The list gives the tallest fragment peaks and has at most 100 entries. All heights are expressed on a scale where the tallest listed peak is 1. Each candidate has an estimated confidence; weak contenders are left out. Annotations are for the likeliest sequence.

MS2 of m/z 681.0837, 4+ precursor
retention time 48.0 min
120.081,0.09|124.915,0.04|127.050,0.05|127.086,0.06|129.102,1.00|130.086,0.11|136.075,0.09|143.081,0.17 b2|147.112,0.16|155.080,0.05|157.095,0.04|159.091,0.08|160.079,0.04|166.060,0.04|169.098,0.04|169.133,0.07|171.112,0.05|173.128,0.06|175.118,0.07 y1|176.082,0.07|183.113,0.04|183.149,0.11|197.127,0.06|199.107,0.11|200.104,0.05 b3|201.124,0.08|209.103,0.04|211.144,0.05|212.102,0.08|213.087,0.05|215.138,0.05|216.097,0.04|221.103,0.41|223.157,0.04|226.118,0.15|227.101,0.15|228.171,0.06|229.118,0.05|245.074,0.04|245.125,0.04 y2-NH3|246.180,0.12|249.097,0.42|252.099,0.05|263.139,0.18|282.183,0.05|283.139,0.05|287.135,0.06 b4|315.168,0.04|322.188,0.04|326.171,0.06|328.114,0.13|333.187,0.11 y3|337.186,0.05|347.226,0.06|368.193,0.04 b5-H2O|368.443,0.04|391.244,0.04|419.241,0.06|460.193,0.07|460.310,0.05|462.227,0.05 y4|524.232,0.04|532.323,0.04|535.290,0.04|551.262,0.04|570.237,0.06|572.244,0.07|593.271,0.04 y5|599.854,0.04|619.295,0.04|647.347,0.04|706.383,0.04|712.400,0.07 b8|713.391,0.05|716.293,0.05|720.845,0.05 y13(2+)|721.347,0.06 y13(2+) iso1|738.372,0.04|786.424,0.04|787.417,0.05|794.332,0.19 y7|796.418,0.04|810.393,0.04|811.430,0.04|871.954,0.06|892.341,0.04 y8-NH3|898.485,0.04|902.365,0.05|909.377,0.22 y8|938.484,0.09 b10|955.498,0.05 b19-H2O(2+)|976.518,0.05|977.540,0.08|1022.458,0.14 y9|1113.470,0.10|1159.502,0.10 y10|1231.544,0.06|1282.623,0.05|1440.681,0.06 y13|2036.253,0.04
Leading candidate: AAGSVKPTPEVEDPLAHIDNSMEASR - very strong, 99%
Elemental formula: C114H185N33O42S
Precursor mass error: -0.7 ppm
Backbone bonds with an ion: 14 of 25
Measured neutral mass: 2720.306 Da
Peptide ends: one end was not made by the enzyme
Residues the ladder does not order: V5-T8, P9-E10, V11-D13, P14-A16, N20-S21, A24-S25

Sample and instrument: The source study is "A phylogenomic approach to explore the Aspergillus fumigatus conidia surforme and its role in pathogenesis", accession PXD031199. Conditions of this sample: material: conidial surface peptides (trypsin shaving); medium: potato dextrose agar. The protease here was trypsin. Data acquired on Q Exactive HF.